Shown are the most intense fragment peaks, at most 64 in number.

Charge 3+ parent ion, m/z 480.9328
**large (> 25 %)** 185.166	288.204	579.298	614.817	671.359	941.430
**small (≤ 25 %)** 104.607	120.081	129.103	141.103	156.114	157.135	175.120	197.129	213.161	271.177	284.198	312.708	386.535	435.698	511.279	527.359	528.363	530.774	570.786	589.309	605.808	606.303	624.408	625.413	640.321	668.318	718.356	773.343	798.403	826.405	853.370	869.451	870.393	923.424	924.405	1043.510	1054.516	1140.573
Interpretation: VIAPWREWDLR
Est. probability: 99%
Mods: none
Molecular formula: C68H101N19O16
Matched intensity: 78%
Bonds covered: 8 of 10
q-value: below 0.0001
Source protein: Argininosuccinate synthase (argG, P61522)
Location: 142-152
Taxon: Nitratidesulfovibrio vulgaris
Observed mass: 1439.777 Da
Residues whose order the peaks leave open: W5-R6, W8-D9
Interpreted peaks:
y1 175.120
a2 185.166
b2 213.161
y2-NH3 271.177
b3 284.198
y2 288.204
y8 3+ 386.535
internal APWR 511.279
y7 2+ 530.774
y8-NH3 2+ 570.786
y8 2+ 579.298
y4 589.309
y9-H2O 2+ 605.808
y9-NH3 2+ 606.303
y9 2+ 614.817
y10 2+ 671.359
y5 718.356
internal PWREWD 870.393
y7-NH3 1043.510
y8-NH3 1140.573

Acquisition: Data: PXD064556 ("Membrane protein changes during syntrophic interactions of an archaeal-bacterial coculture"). Species in the dataset: Nitratidesulfovibrio vulgaris str. Hildenborough and Methanococcus maripaludis S2. Sample details: material: whole cells; medium: CCMA medium, anaerobic, 37 °C; time: stationary phase. The protein sample was treated with trypsin for digestion. Fragment spectra were generated by HCD and measured on Orbitrap Exploris 480.